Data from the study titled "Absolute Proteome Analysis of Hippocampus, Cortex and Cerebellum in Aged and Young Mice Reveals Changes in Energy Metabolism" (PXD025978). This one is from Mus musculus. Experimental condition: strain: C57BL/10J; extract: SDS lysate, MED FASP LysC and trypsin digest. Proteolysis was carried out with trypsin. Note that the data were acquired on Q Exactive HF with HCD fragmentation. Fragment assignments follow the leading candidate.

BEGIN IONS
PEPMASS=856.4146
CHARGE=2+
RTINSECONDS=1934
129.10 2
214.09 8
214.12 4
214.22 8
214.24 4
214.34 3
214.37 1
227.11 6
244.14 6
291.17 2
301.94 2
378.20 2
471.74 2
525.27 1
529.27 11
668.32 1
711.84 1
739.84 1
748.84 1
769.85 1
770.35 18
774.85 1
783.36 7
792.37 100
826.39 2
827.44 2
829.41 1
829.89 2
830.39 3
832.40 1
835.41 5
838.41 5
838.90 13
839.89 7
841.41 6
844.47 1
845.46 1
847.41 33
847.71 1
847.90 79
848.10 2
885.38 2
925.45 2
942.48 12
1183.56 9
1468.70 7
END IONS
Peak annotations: [(291.17, "y3 +GSK"), (378.20, "y4 +S"), (525.27, "y5 +F"), (770.35, "y7 +NM"), (885.38, "y8 +D"), (1183.56, "y11 +AAR"), (244.14, "b2 +SR"), (529.27, "b5 +GVE"), (942.48, "b9"), (471.74, "b9(2+)"), (739.84, "b14(2+)"), (783.36, "b15(2+) +S"), (129.10, "y1-H2O"), (227.11, "b2-NH3"), (925.45, "b9-NH3"), (774.85, "b15-NH3(2+)"), (847.41, "precursor-H2O(2+)"), (847.90, "precursor-NH3(2+)")]
Best candidate: SRGVEAARDNMFSGSK [99%]
Mods: none
Calculated mass: 1710.8108 Da
Mass error: +2.3 ppm
Backbone bonds with an ion: 9 of 15
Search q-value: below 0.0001
Observed mass: 1710.815 Da
Residues the ladder does not order: S1-R2, G3-E5, A6-R8, N10-M11